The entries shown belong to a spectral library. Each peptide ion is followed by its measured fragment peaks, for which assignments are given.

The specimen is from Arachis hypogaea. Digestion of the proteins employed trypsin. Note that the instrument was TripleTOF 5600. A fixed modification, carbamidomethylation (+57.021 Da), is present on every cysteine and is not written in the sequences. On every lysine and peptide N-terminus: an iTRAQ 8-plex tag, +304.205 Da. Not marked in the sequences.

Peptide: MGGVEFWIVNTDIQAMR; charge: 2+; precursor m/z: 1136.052
141.092 133
143.099 106
145.097 196
145.110 98
147.105 135
159.093 106 imm. W
175.116 240 y1
201.183 275
219.188 222
255.087 151
259.094 173
262.149 206
305.209 196
377.202 142 y3
408.255 117 a1
418.302 124
436.252 809 b1
451.312 213
470.217 120
493.274 233 b2
493.294 116
505.259 197 y4
548.372 191
550.286 278 b3
560.227 97
618.333 999 y5
618.365 350
621.357 222
649.358 169 b4
649.381 215
707.294 123
733.369 118 y6
750.424 99
778.381 151
778.404 231 b5
778.428 221
834.416 106 y7
855.449 107
897.513 106
925.478 435 b6
925.507 160
931.443 117 y8-NH3
940.987 230
948.434 106
948.471 373 y8
1047.498 376
1047.524 350 y9
1047.552 276
1083.555 170 a7
1083.568 143
1111.556 284 b7
1127.589 124 p-NH3 2+
1160.598 186 y10
1160.626 231
1161.659 126
1224.645 374 b8
1323.737 258
1346.662 212
1346.712 169 y11
1346.742 213
1358.738 106
1493.715 160
1493.770 428 y12
2252.229 124
Chance of being right: 0.99